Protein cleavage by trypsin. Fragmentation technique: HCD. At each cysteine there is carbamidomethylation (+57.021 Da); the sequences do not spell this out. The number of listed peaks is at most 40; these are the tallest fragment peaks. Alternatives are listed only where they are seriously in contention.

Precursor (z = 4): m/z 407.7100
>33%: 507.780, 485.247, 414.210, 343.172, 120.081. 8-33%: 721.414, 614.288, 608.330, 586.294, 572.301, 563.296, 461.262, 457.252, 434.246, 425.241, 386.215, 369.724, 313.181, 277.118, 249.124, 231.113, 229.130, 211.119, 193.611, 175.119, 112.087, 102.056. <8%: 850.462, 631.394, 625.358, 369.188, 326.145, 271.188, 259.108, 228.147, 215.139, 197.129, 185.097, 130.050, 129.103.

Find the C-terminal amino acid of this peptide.
Arginine, written R.

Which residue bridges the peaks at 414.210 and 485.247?
Subtraction gives 71.037, which matches the residue mass of alanine (A) (71.037).

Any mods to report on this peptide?
Nope.

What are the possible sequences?
ARDAAEFELFFRR [strong, 90%]

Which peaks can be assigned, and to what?
| m/z | ion |
|---|---|
| 175.119 | y1 |
| 625.358 | y4 |
| 313.181 | y4^2+ |
| 369.724 | y5^2+ |
| 434.246 | y6^2+ |
| 507.780 | y7^2+ |
| 572.301 | y8^2+ |
| 228.147 | b2 |
| 343.172 | b3 |
| 414.210 | b4 |
| 485.247 | b5 |
| 614.288 | b6 |
| 461.262 | y3-NH3 |
| 608.330 | y4-NH3 |
| 721.414 | y5-NH3 |
| 850.462 | y6-NH3 |
| 425.241 | y6-H2O^2+ |
| 563.296 | y8-H2O^2+ |
| 211.119 | b2-NH3 |
| 326.145 | b3-NH3 |
| 386.215 | a4 |
| 457.252 | a5 |
| 586.294 | a6 |
| 249.124 | EF-CO internal |
| 259.108 | EF-H2O internal |
| 277.118 | EF internal |
| 102.056 | imm(E) |
| 112.087 | imm(R-NH3) |
| 120.081 | imm(F) |

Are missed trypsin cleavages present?
2, C-terminal to R2 and R12.

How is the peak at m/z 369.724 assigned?
m/z 369.724 is identified as y5^2+, representing the last 5 residues (LFFRR), charge 2+.